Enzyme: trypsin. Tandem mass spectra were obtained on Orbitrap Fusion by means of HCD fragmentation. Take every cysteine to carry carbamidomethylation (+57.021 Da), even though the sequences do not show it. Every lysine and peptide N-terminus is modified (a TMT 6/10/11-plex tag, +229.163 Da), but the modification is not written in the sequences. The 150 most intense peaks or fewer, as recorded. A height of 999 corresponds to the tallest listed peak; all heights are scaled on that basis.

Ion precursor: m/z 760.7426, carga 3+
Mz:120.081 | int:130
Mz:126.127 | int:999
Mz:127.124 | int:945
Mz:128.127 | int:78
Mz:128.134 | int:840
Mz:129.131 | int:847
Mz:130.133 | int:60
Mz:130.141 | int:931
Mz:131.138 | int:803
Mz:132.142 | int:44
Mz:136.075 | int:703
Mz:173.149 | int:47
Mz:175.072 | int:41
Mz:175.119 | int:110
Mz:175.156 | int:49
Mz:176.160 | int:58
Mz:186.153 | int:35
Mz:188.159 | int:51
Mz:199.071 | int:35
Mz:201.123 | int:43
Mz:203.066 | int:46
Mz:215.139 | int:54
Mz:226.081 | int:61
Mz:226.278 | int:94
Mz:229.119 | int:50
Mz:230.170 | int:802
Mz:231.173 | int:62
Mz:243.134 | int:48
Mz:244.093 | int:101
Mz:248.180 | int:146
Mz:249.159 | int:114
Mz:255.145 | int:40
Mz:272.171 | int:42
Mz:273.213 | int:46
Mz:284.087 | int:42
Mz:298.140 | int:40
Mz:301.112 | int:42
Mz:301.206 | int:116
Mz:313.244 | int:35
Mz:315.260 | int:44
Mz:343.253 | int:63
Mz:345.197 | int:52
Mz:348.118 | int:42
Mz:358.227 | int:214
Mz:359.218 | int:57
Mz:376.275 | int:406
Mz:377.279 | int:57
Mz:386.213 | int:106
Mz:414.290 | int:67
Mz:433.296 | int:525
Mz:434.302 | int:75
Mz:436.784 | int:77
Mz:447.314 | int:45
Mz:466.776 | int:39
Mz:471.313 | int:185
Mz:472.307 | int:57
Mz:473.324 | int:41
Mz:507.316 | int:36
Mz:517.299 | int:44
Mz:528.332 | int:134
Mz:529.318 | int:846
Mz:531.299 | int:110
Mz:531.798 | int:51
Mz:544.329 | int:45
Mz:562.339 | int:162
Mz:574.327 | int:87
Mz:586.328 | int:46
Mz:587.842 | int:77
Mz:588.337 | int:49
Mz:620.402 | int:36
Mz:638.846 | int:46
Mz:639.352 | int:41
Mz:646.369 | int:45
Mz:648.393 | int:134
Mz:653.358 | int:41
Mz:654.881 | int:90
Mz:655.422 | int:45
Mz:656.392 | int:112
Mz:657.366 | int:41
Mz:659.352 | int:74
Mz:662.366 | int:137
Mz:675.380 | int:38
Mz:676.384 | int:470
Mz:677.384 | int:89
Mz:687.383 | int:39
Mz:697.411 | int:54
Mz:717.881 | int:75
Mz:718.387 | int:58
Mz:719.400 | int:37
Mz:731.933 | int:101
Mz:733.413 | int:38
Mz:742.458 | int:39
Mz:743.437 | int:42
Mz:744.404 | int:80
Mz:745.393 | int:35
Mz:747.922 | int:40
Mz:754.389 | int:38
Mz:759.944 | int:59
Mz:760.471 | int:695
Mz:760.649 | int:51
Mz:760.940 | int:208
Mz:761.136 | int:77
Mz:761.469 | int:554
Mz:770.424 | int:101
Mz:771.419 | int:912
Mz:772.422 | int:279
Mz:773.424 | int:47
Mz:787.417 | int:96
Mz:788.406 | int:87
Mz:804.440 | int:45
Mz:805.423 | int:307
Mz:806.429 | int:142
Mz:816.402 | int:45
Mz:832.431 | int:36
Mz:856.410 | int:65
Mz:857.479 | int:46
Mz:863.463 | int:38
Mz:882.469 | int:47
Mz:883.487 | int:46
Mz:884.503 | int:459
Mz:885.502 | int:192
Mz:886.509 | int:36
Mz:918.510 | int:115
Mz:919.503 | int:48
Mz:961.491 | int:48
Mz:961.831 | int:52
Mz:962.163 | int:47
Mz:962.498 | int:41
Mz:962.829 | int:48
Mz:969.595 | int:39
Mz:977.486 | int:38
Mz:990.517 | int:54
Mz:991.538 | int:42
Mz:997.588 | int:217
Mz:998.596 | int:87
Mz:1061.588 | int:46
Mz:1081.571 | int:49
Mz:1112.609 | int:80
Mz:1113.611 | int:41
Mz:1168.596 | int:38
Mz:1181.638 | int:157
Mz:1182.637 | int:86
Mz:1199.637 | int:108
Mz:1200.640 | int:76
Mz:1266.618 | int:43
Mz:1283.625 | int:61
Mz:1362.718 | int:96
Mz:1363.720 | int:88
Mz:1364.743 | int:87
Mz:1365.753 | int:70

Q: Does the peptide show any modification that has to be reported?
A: Yes, the peptide bears deamidation on N8.

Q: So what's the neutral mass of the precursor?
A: Evaluating 3 × (m/z − 1.00728) gives 2279.206 Da.

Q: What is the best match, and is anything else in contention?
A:
1) QLGQDLLN[Deamidated]SYIENEGK	99%

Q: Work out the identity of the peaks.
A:
- 376.275: y(1)
- 433.296: y(2)
- 562.339: y(3)
- 676.384: y(4)
- 805.423: y(5)
- 918.510: y(6)
- 1081.571: y(7)
- 1168.596: y(8)
- 1283.625: y(9)
- 358.227: b(1)
- 471.313: b(2)
- 528.332: b(3)
- 656.392: b(4)
- 771.419: b(5)
- 884.503: b(6)
- 997.588: b(7)
- 1112.609: b(8)
- 1199.637: b(9)
- 1362.718: b(10)
- 544.329: y(3)-H2O
- 659.352: y(4)-NH3
- 787.417: y(5)-H2O
- 788.406: y(5)-NH3
- 1266.618: y(9)-NH3
- 754.389: b(5)-NH3
- 1181.638: b(9)-H2O
- 969.595: a(7)
- 175.072: internal-N[Deamidated]S-CO
- 201.123: internal-DL-CO
- 203.066: internal-N[Deamidated]S
- 215.139: internal-IE-CO
- 229.119: internal-DL
- 243.134: internal-IE
- 244.093: internal-QD
- 301.112: internal-GQD
- 136.075: Y immonium
- 230.170: intact tag
- 126.127: reporter ion
- 127.124: reporter ion
- 128.127: reporter ion
- 128.134: reporter ion
- 129.131: reporter ion
- 130.133: reporter ion
- 130.141: reporter ion
- 131.138: reporter ion
- 132.142: reporter ion isotope
- 231.173: intact tag isotope
- 377.279: y(1) isotope
- 434.302: y(2) isotope
- 677.384: y(4) isotope
- 772.422: b(5) isotope
- 773.424: b(5) 2nd isotope
- 806.429: y(5) isotope
- 885.502: b(6) isotope
- 886.509: b(6) 2nd isotope
- 998.596: b(7) isotope
- 1113.611: b(8) isotope
- 1182.637: b(9)-H2O isotope
- 1200.640: b(9) isotope
- 1363.720: b(10) isotope

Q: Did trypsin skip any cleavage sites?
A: Count: 0.

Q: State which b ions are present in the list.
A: b1, b2, b3, b4, b5, b6, b7, b8, b9 and b10.

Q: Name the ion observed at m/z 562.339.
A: m/z 562.339: y(3), the last 3 residues (EGK), charge 1+.